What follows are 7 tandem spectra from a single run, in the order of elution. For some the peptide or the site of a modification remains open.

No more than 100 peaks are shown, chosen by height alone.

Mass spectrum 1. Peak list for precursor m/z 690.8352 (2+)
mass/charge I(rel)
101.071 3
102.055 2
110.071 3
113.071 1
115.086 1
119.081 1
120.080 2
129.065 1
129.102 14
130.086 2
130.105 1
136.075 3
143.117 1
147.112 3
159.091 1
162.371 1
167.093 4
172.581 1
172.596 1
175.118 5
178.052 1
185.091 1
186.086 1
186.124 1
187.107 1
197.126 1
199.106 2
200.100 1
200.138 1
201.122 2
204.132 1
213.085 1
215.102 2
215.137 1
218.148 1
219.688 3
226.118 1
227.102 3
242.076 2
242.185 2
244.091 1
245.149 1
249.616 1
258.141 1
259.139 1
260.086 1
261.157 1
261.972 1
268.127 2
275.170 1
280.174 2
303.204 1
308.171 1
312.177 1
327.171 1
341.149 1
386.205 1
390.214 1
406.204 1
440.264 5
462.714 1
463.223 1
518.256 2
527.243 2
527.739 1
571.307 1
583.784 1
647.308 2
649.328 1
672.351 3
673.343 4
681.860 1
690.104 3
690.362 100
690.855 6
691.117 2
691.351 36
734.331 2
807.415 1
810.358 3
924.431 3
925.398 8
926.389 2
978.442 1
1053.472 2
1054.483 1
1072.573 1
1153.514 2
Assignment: VDLKDYEDQQK
Match confidence: secure
Marked peaks: 101.071 imm(Q), 102.055 imm(E), 129.102 y1-H2O, 130.086 y1-NH3, 130.105 y1-H2O iso1, 136.075 imm(Y), 147.112 y1, 187.107 a2, 215.102 b2, 258.141 y2-NH3, 275.170 y2, 386.205 y3-NH3, 518.256 y4, 527.243 y8(2+), 571.307 b5, 583.784 y9(2+), 810.358 y6, 978.442 b8, 1053.472 y8, 1054.483 y8 iso1

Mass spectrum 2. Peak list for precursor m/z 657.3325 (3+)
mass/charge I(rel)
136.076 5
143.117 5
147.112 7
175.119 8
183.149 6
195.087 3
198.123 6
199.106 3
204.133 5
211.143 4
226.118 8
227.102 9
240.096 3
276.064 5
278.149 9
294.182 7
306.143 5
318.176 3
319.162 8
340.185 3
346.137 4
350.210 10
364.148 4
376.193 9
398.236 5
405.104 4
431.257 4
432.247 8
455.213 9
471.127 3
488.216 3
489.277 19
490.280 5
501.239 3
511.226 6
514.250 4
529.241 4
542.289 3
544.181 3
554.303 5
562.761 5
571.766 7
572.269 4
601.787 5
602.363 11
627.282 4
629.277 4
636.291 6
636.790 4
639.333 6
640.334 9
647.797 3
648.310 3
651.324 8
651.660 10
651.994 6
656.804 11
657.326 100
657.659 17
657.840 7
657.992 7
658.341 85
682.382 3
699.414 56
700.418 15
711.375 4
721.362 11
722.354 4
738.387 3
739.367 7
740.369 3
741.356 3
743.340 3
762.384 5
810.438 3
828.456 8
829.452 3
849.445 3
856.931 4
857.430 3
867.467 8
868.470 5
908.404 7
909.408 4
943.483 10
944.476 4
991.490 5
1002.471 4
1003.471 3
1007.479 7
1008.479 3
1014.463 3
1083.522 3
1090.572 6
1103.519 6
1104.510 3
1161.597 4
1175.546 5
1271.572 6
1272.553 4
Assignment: EQDRPLKC[Carbamidomethyl]DEPILSNR
Match confidence: secure
Marked peaks: 175.119 y1, 183.149 int PL-CO, 199.106 int EP-CO, 211.143 int PL, 227.102 int EP, 240.096 b2-H2O, 276.064 int C[Carbamidomethyl]D, 340.185 int EPI, 350.210 y6(2+), 376.193 y3, 405.104 int C[Carbamidomethyl]DE, 455.213 int DEPI, 489.277 y4, 490.280 y4 iso1, 501.239 a4, 511.226 b4-H2O, 514.250 b8(2+), 529.241 b4, 562.761 b9-H2O(2+), 571.766 b9(2+), 572.269 b9(2+) iso1, 602.363 y5, 627.282 b10-H2O(2+), 636.291 b10(2+), 636.790 b10(2+) iso1, 651.324 precursor-H2O(3+), 651.660 precursor-H2O(3+) iso1, 651.994 precursor-H2O(3+) iso2, 657.326 precursor(3+), 657.659 precursor(3+) iso1, 657.992 precursor(3+) iso2, 682.382 y6-NH3, 699.414 y6, 700.418 y6 iso1, 711.375 a6, 721.362 b6-H2O, 722.354 b6-NH3, 739.367 b6, 740.369 b6 iso1, 741.356 b12(2+), 743.340 int PLKC[Carbamidomethyl]DE, 810.438 y7-H2O, 828.456 y7, 829.452 y7 iso1, 849.445 b7-H2O, 856.931 y14(2+), 857.430 y14(2+) iso1, 867.467 b7, 868.470 b7 iso1, 943.483 y8, 1103.519 y9, 1271.572 b10

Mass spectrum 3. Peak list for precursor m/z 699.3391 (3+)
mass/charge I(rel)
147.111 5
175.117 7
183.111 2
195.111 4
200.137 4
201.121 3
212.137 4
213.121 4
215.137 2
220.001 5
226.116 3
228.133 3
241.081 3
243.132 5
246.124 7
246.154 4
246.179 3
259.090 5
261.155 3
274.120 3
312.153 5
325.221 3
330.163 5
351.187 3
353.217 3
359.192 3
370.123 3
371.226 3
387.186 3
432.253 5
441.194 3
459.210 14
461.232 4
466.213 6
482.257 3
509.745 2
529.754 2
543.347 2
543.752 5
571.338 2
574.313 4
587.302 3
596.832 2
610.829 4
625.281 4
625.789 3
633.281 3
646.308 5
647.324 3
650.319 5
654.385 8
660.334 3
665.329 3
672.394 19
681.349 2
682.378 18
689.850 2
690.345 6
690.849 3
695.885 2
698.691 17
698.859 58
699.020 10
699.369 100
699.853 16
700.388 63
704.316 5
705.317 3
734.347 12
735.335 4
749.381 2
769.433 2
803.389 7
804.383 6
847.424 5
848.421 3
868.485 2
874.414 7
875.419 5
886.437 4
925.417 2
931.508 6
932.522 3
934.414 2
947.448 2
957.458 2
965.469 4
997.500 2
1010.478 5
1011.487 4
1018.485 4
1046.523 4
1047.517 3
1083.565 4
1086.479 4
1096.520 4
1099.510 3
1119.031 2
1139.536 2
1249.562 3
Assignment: [Carbamidomethyl]-KVDKNDEAEYIC[Carbamidomethyl]IAENK
Match confidence: uncertain
Runners-up: K[Carbamidomethyl]VDKNDEAEYIC[Carbamidomethyl]IAENK, outside chance; KVDK[Carbamidomethyl]NDEAEYIC[Carbamidomethyl]IAENK, outside chance
These differ only in where the modification sits.
Marked peaks (best match): 147.111 y1, 261.155 y2, 461.232 y4, 543.752 b9(2+), 574.313 y5, 625.281 b10(2+), 734.347 y6, 847.424 y7, 848.421 y7 iso1, 886.437 b7, 957.458 b8, 1010.478 y8, 1011.487 y8 iso1, 1086.479 b9, 1139.536 y9, 1249.562 b10

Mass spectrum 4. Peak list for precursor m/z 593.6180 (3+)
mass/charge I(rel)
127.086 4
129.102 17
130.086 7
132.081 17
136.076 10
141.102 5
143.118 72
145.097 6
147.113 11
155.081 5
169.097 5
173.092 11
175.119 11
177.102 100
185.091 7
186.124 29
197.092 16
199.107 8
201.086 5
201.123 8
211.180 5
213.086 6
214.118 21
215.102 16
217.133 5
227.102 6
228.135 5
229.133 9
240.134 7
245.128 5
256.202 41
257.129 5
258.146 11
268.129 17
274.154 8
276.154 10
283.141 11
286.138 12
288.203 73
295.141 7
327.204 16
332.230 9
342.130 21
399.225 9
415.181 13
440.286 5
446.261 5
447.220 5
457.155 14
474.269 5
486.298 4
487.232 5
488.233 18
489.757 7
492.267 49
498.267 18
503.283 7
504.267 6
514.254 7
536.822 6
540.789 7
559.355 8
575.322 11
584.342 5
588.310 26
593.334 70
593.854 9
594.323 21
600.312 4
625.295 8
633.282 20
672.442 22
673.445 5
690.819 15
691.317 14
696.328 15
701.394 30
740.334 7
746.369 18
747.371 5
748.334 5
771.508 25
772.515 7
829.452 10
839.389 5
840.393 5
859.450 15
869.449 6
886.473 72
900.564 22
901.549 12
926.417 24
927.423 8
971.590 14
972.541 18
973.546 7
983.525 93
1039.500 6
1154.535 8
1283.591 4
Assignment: [Carbamidomethyl]-LLDPEDISVDHPDEK
Match confidence: favoured
Marked peaks: 129.102 y1-H2O, 130.086 y1-NH3, 143.118 a1, 147.113 y1, 256.202 a2, 258.146 y2-H2O, 276.154 y2, 342.130 int DPE, 399.225 b3, 457.155 int DPED, 488.233 y4, 625.295 y5, 633.282 y11-H2O(2+), 690.819 y12(2+), 691.317 y12(2+) iso1, 740.334 b6, 748.334 y13(2+), 839.389 y7, 840.393 y7 iso1, 926.417 y8, 927.423 y8 iso1, 1039.500 y9, 1154.535 b10, 1283.591 y11

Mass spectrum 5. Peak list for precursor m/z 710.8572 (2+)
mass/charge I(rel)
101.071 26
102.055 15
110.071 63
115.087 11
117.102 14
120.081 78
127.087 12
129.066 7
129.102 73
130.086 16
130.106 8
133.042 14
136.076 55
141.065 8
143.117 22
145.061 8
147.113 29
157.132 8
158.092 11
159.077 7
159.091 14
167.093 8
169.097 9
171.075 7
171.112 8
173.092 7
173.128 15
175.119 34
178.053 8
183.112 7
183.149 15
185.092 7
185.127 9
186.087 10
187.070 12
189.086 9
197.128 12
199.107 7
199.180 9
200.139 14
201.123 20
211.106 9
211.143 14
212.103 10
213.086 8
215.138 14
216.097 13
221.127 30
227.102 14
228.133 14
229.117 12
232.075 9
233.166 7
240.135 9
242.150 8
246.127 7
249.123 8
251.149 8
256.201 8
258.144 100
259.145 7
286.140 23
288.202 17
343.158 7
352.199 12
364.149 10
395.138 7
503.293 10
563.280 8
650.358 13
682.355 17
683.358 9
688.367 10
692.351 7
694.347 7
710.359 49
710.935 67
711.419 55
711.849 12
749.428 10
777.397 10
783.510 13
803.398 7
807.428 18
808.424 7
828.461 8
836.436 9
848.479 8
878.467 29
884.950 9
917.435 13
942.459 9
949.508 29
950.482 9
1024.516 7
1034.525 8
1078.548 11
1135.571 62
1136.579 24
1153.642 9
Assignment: [Carbamidomethyl]-DLGEAALNEYLR
Match confidence: uncertain
Runners-up: D[Carbamidomethyl]LGEAALNEYLR, outside chance
These differ only in where the modification sits.
Marked peaks (best match): 102.055 imm(E), 136.076 imm(Y), 145.061 a1, 158.092 y1-NH3, 175.119 y1, 258.144 a2, 259.145 a2 iso1, 286.140 b2, 288.202 y2, 343.158 b3, 563.280 y4-NH3, 694.347 y5, 807.428 y6, 808.424 y6 iso1, 878.467 y7, 949.508 y8, 1078.548 y9, 1135.571 y10, 1136.579 y10 iso1

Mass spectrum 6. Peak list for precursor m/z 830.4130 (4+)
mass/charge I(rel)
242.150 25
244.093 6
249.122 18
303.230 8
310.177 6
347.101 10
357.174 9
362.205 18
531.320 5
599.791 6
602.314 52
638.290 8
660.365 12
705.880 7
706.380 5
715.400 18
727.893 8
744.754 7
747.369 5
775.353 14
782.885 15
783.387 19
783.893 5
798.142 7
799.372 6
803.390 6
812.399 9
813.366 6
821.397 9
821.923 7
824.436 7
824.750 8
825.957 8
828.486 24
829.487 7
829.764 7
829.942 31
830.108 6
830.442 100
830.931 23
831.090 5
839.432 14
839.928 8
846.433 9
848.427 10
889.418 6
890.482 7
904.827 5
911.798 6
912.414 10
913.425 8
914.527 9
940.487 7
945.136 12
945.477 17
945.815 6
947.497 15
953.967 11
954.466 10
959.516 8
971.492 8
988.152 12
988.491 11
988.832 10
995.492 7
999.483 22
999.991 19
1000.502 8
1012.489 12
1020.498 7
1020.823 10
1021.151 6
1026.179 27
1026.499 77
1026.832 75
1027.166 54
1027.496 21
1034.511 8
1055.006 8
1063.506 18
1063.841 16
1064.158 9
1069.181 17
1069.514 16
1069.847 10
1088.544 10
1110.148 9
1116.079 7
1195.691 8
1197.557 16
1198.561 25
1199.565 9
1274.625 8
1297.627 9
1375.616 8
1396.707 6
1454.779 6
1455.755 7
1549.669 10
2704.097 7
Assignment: LQDETNLRLEAENN[Deamidated]LAAYRQEADEATLAR
Match confidence: uncertain
Runners-up: LQDETNLRLEAEN[Deamidated]NLAAYRQEADEATLAR, outside chance; LQDETN[Deamidated]LRLEAENNLAAYRQEADEATLAR, outside chance
These differ only in where the modification sits.
Marked peaks (best match): 242.150 b2, 357.174 b3, 531.320 y5, 660.365 y6, 747.369 y13(2+), 782.885 y14(2+), 783.387 y14(2+) iso1, 783.893 y14(2+) iso2, 821.397 b14(2+), 839.432 y15(2+), 839.928 y15(2+) iso1, 846.433 y8, 945.136 y25(3+), 945.477 y25(3+) iso1, 945.815 y25(3+) iso2, 953.967 y17(2+), 954.466 y17(2+) iso1, 988.152 y26(3+), 988.491 y26(3+) iso1, 988.832 y26(3+) iso2, 1026.499 y27(3+), 1026.832 y27(3+) iso1, 1027.166 y27(3+) iso2, 1027.496 y27(3+) iso3, 1069.181 y28(3+), 1069.514 y28(3+) iso1, 1069.847 y28(3+) iso2

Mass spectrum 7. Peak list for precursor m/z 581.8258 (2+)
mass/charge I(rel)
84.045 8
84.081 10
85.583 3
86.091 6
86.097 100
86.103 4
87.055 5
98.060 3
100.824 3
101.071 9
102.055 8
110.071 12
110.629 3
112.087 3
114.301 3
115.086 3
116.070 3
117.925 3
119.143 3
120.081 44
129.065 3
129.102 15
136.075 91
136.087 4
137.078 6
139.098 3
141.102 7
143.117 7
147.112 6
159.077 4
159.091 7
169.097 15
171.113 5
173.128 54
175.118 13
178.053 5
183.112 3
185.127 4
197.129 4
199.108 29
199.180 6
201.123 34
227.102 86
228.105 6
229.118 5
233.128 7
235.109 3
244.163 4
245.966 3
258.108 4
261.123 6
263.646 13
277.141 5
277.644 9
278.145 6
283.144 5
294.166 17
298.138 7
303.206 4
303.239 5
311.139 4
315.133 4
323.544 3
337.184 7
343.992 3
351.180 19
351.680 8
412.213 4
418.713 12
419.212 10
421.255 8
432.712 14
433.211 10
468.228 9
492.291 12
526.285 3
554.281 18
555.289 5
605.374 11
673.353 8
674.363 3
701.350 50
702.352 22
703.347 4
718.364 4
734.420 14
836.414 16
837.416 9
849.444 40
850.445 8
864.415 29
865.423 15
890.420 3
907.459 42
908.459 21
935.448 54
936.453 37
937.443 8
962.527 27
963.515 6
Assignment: SLLDELAFVR
Match confidence: secure
Marked peaks: 84.045 imm(E-H2O), 86.097 imm(L/I), 102.055 imm(E), 112.087 imm(R-NH3), 120.081 imm(F), 173.128 a2, 175.118 y1, 183.112 b2-H2O, 201.123 b2, 421.255 y3, 492.291 y4, 605.374 y5, 734.420 y6, 849.444 y7, 850.445 y7 iso1, 962.527 y8

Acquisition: The sample was obtained from Homo sapiens. Enzyme used for proteolysis: trypsin. Instrument: Q Exactive HF; fragmentation: HCD.